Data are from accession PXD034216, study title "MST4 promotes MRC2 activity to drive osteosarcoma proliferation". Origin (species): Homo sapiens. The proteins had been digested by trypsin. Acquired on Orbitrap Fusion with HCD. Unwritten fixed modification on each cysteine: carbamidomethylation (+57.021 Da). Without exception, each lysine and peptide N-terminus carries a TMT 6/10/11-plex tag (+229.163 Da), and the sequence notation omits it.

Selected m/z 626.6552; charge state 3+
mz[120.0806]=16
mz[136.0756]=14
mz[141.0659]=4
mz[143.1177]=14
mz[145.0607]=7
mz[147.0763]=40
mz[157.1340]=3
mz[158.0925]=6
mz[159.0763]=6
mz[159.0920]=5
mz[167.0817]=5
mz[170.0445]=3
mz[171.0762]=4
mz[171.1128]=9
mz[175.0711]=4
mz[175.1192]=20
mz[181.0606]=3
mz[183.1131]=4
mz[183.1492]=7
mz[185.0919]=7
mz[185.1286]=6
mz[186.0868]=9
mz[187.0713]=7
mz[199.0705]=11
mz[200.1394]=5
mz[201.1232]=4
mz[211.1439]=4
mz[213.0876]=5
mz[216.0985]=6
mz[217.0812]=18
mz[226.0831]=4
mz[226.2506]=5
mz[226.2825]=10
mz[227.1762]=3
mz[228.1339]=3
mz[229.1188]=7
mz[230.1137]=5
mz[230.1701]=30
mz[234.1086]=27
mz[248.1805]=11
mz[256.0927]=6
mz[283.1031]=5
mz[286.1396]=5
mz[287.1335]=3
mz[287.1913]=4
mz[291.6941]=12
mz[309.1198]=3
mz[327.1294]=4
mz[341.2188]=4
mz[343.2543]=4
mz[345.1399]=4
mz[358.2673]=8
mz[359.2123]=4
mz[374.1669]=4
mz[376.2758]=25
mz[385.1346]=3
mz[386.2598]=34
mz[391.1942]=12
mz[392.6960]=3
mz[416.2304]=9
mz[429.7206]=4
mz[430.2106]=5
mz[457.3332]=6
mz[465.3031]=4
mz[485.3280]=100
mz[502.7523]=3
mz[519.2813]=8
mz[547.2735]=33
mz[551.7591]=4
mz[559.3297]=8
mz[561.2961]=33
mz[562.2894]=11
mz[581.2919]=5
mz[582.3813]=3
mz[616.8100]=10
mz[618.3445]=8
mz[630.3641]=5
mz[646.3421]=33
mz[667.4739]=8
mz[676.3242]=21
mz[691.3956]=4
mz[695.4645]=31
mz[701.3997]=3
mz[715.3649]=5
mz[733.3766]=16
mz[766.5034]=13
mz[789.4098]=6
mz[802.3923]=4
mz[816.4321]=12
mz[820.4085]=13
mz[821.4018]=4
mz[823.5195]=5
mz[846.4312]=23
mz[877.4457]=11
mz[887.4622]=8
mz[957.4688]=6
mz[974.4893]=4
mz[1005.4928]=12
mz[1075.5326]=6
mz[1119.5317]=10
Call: EGMVSSGQNLLAVESQ, near certain, 99%
Formula: C75[13C]4H133N20[15N]O29S | Precursor error: +1.8 ppm | Backbone bonds with an ion: 10 of 15 | Source protein: Tyrosine-protein phosphatase non-receptor type 9 (PTPN9, P43378) | Protein's organism: Homo sapiens | Order taken from the database: G7-Q8, L10-E14
Assignments: 147.08 y1 +Q, 234.11 y2 +S, 359.21 b1 +E, 416.23 b2 +G, 547.27 b3 +M, 646.34 b4 +V, 733.38 b5 +S, 820.41 b6 +S, 1005.49 b8 +GQ, 1119.53 b9 +N, 216.10 y2-H2O, 217.08 y2-NH3, 345.14 y3-H2O, 715.36 b5-H2O, 802.39 b6-H2O, 519.28 a3, 618.34 a4, 341.22 int. NLL, 230.17 tag ion